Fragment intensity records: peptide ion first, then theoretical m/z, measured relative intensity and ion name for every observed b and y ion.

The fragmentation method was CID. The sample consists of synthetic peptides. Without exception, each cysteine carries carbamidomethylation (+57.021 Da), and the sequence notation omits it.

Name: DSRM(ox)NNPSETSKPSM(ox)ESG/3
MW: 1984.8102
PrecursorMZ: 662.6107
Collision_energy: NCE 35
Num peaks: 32
292.114 4 y3
359.167 4 b3
367.648 5 b6++
416.174 6 b7++
439.149 1 y4
459.690 21 b8++
470.208 2 y9++
506.203 7 b4
524.212 24 b9++
526.181 4 y5
534.729 2 y10++
574.735 30 b10++
618.251 35 b11++
620.246 6 b5
623.234 79 y6
626.772 16 y12++
682.299 62 b12++
683.793 7 y13++
734.289 27 b6
751.329 15 y7
774.341 6 b14++
838.361 16 y8
847.859 50 b15++
892.383 1 y16++
912.380 100 b16++
918.373 4 b8
939.409 26 y9
1047.416 11 b9
1068.451 9 y10
1148.464 4 b10
1155.483 1 y11
1235.496 11 b11

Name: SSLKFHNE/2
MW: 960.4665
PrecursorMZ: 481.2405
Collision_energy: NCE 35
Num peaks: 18
148.060 3 y1
175.071 10 b2
208.629 2 b4++
262.103 40 y2
288.155 2 b3
337.666 5 y5++
350.692 13 b6++
394.208 63 y6++
399.162 28 y3
407.714 100 b7++
416.250 59 b4
437.725 25 y7++
546.231 50 y4
563.319 8 b5
674.326 42 y5
700.378 76 b6
787.410 21 y6
814.421 3 b7

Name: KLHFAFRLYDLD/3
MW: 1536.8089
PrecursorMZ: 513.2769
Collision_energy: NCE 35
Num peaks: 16
247.129 3 y2
299.179 3 b5++
362.156 2 y3
379.245 2 b3
397.706 1 y6++
450.764 5 b7++
471.240 2 y7++
525.219 1 y4
580.293 3 y9++
588.837 11 b9++
597.351 2 b5
638.303 13 y5
646.351 39 b10++
702.893 100 b11++
705.364 7 y11++
941.473 1 y7

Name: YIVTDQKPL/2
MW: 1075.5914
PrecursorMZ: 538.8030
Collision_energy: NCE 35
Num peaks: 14
229.155 20 y2
277.155 49 b2
357.250 6 y3
376.223 18 b3
400.729 9 y7++
473.256 7 b8++
477.271 7 b4
485.308 14 y4
592.298 10 b5
600.335 16 y5
701.383 45 y6
720.356 8 b6
800.451 100 y7
848.451 21 b7

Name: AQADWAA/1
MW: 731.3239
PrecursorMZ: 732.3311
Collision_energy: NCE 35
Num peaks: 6
347.171 2 y3
386.167 7 b4
462.198 1 y4
533.235 6 y5
572.246 61 b5
643.283 100 b6

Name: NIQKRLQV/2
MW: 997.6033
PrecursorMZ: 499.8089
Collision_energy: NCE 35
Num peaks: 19
228.134 31 b2
242.648 4 b4++
246.145 6 y2
258.169 4 y4++
320.698 4 b5++
322.216 2 y5++
356.193 13 b3
359.229 4 y3
377.240 65 b6++
386.245 46 y6++
441.269 78 b7++
442.787 44 y7++
484.288 15 b4
515.330 33 y4
640.389 19 b5
643.425 54 y5
753.473 22 b6
771.484 100 y6
881.532 4 b7